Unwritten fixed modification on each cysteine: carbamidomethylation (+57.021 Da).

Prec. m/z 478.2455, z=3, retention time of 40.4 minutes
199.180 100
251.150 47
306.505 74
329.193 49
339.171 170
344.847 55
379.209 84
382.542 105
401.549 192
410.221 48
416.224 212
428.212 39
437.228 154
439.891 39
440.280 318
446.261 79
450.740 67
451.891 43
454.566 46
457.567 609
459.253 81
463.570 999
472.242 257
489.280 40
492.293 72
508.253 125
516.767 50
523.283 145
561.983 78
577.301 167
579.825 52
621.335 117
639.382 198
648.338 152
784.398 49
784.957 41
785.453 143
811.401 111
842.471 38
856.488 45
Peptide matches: {"IHQIEYAMEAVK with an M+1 precursor": "probable, 90%"}
Modified residues: none; Theoretical neutral mass: 1430.7228 Da; Explained intensity: 23%; Cleavages seen: 7 of 11; Measured neutral mass: 1431.715 Da (M+1 peak); Stretches of unproven order: I1-H2, E9-K12
Peak labels:
ion	m/z
y4	446.261
y5	577.301
y6	648.338
y7	811.401
b2	251.150
b3	379.209
b4	492.293
b5	621.335
b6	784.398
prec-NH3+++	472.242
internal HQIE	508.253

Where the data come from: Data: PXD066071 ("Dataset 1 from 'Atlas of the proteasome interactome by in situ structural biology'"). The sample is from Homo sapiens. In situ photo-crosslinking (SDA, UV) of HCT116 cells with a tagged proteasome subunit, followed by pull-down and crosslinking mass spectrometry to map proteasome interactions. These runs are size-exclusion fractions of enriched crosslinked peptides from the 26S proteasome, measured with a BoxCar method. Sample conditions: treatment: in situ SDA crosslinking with UV; fraction: SEC fraction 9. For digestion, trypsin was used. The instrument was Orbitrap Eclipse.